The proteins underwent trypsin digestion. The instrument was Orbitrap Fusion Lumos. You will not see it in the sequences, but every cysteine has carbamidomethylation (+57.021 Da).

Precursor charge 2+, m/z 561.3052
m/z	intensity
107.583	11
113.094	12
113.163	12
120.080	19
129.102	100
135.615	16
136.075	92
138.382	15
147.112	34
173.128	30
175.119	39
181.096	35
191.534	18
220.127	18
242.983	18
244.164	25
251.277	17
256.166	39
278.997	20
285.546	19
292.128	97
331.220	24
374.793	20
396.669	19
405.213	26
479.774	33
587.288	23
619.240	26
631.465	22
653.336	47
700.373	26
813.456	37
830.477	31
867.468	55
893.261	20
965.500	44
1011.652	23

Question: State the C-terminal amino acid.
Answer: R = arginine.

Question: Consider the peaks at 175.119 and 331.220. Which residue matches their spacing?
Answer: The observed gap, 156.101, agrees with the residue mass of arginine (R), 156.101.

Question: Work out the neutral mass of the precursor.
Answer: 1120.596 Da, the result of (m/z minus 1.00728) times 2.

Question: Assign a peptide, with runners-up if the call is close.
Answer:
1. YQLISGERR - 98%

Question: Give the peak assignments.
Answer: y1 +R 175.119, y2 +R 331.220, y7 830.477, y8 2+ +Q 479.774, b2 +YQ 292.128, b3 +L 405.213, y5-NH3 587.288, y6-NH3 700.373, y7-NH3 813.456, immonium Y 136.075

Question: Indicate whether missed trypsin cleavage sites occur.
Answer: n = 1; after R8.